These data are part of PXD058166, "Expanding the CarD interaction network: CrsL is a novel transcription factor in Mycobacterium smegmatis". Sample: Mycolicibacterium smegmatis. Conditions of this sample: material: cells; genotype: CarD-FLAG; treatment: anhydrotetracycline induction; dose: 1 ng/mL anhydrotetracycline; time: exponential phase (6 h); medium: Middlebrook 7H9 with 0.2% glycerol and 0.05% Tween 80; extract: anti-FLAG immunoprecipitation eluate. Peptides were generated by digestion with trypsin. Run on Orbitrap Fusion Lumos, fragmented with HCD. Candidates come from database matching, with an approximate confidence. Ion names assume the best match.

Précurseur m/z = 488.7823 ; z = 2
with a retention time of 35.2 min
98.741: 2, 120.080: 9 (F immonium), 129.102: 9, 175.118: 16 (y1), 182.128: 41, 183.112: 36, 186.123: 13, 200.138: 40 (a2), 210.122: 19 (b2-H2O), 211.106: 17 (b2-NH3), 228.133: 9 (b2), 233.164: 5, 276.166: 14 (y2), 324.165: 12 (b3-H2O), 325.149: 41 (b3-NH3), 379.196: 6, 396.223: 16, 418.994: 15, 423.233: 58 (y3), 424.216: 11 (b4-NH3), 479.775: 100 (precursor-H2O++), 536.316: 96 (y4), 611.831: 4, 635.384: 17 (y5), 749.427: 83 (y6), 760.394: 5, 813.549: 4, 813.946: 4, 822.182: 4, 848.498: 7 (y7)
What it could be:
  QVNVLFTR - 0.99
Chemical formula: C44H73N13O12
Precursor mass error: -0.1 ppm
Intensity explained: 77%
Protein match: Short chain dehydrogenase (MSMEG_1011, A0QR74)
Protein positions: 271-278
Species: Mycolicibacterium smegmatis
Measured neutral mass: 975.550 Da